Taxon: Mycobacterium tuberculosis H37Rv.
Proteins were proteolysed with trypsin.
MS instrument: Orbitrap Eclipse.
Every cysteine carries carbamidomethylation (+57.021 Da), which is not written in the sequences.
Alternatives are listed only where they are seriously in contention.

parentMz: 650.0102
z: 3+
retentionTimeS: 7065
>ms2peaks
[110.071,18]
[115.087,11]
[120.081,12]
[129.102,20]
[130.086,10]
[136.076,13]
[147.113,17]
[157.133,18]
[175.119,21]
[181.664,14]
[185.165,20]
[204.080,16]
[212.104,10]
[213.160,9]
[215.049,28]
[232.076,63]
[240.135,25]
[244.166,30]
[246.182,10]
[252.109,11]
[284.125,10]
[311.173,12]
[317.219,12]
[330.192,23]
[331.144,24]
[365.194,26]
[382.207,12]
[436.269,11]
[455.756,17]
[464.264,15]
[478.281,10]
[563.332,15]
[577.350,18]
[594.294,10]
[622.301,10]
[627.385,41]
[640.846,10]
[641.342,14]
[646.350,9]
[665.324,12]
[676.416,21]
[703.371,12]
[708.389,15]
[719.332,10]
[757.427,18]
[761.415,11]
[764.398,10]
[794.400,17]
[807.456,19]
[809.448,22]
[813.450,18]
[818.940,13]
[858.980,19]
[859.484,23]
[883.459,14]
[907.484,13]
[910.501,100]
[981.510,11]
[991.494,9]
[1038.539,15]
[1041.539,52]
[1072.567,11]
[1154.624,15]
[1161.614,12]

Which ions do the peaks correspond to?
| m/z | ion |
|---|---|
| 110.071 | imm. H |
| 129.102 | y1-H2O |
| 130.086 | y1-NH3 |
| 147.113 | y1 |
| 185.165 | internal VI-CO |
| 204.080 | a2 |
| 212.104 | internal PN |
| 213.160 | internal VI |
| 232.076 | b2 |
| 246.182 | y2 |
| 252.109 | internal NH |
| 284.125 | internal PGE |
| 311.173 | internal PNV |
| 317.219 | y3 |
| 331.144 | b3 |
| 365.194 | internal INH |
| 382.207 | internal PNVA |
| 455.756 | y9(2+) |
| 464.264 | internal VINH |
| 478.281 | internal INHI |
| 594.294 | internal PGEPNV |
| 627.385 | y6 |
| 646.350 | y12(2+) |
| 703.371 | y13(2+) |
| 794.400 | b7 |
| 809.448 | y15(2+) |
| 813.450 | y8 |
| 858.980 | y16(2+) |
| 859.484 | y16(2+) M+1 |
| 907.484 | b8 |
| 910.501 | y9 |
| 1041.539 | y10 |
| 1154.624 | y11 |

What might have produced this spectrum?
ACVVINHIMPGEPNVAVK (prob. 0.99)

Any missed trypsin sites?
No missed cleavages.